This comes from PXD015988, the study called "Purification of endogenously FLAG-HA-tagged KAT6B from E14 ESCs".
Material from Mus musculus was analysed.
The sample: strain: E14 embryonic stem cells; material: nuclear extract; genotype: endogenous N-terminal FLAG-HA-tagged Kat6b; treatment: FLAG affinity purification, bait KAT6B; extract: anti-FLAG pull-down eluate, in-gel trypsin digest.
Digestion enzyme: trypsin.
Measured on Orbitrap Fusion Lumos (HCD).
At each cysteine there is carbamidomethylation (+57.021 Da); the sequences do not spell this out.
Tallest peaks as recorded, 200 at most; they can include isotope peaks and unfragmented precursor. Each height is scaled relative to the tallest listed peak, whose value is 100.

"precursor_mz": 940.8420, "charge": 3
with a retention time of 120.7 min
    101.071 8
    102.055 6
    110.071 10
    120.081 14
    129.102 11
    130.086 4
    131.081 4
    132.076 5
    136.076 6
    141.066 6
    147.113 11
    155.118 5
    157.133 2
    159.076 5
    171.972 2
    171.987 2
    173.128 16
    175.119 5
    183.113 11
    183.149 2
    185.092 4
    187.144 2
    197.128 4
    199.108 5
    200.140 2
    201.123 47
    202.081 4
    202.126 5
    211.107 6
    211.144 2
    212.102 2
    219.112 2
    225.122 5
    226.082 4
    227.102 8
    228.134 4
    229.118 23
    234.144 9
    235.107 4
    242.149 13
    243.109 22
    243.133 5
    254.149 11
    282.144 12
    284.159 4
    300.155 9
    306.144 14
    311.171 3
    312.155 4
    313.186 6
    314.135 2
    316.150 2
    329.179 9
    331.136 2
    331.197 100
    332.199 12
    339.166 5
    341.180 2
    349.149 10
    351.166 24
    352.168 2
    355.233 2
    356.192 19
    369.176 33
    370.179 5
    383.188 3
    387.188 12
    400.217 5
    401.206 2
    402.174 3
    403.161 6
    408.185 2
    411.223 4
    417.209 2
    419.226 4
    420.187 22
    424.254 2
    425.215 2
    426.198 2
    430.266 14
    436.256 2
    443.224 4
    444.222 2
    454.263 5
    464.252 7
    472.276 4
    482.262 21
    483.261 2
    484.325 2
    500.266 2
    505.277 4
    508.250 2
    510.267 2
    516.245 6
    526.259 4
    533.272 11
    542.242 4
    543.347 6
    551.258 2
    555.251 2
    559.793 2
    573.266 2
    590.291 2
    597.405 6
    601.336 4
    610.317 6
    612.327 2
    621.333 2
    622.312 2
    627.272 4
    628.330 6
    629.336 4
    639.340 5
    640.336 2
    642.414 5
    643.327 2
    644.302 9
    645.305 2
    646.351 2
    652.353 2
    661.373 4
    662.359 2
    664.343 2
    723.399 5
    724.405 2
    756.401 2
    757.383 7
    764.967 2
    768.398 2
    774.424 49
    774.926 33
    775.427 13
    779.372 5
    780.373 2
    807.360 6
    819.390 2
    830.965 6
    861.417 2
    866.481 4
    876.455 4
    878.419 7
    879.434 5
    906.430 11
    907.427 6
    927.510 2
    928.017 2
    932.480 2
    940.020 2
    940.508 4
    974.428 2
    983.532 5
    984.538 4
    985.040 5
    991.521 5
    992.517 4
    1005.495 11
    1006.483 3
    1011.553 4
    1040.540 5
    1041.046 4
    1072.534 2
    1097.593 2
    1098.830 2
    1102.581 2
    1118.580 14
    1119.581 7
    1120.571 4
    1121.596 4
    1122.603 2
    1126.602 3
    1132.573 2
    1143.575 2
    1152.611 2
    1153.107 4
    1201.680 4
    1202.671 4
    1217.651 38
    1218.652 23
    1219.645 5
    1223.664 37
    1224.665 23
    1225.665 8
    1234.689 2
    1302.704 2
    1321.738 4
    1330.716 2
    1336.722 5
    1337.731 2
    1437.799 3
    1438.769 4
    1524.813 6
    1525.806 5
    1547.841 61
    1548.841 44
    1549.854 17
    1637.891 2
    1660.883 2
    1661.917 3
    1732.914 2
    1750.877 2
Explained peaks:
- y1 +K, 147.11
- y2 +S, 234.14
- y3 +P, 331.20
- y4 +V, 430.27
- y5 +L, 543.35
- y6 +V, 642.41
- y11, 1234.69
- y12 +S, 1321.74
- y12++, 661.37
- y14 +PE, 1547.84
- y14++, 774.42
- y15++ +I, 830.97
- y16++ +A, 866.48
- y18++ +SF, 983.53
- y19++ +N, 1040.54
- y22++ +IQL, 1217.65
- b2 +EV, 229.12
- b3 +A, 300.16
- b4 +S, 387.19
- b5 +I, 500.27
- b6 +Q, 628.33
- y1-H2O, 129.10
- y1-NH3, 130.09
- y3-H2O, 313.19
- y21-NH3++, 1152.61
- b2-H2O, 211.11
- b3-H2O, 282.14
- b4-H2O, 369.18
- b5-H2O, 482.26
- b6-H2O, 610.32
- b7-H2O, 723.40
- b10-NH3, 1072.53
- b11-NH3, 1143.58
- a1, 102.06
- a2, 201.12
- a5, 472.28
- int. AS-CO, 131.08
- int. AS-H2O, 141.07
- int. AS, 159.08
- int. IP-CO, 183.15
- int. PS, 185.09
- int. VP, 197.13
- int. PE-CO, 199.11
- int. LN-CO, 200.14
- int. NS, 202.08
- int. IP, 211.14
- int. FA, 219.11
- int. PE, 227.10
- int. LN, 228.13
- int. SF, 235.11
- int. IQ, 242.15
- int. VPS, 284.16
- int. SFA, 306.14
- int. SIQ-H2O, 311.17
- int. PES, 314.14
- int. SLD, 316.15
- int. SIQ, 329.18
- int. NSF, 349.15
- int. IQL, 355.23
- int. QLN, 356.19
- int. ASIQ, 400.22
- int. AIPE, 411.22
- int. SFAI, 419.23
- int. NSFA, 420.19
- int. QLNS, 443.22
- int. PESLD, 542.24
- imm(Q), 101.07
- imm(H), 110.07
- imm(F), 120.08
- a2 13C, 202.13
- y3 13C, 332.20
- b4-H2O 13C, 370.18
- b5-H2O 13C, 483.26
- b6 13C, 629.34
- b7-H2O 13C, 724.41
- y14++ 13C, 774.93
- y14++ 13C2, 775.43
- y19++ 13C, 1041.05
- y21-NH3++ 13C, 1153.11
- y14 13C, 1548.84
- y14 13C2, 1549.85
Peptide matches:
1) EVASIQLNSFAIPESLDQHVVLVPSK - 99%
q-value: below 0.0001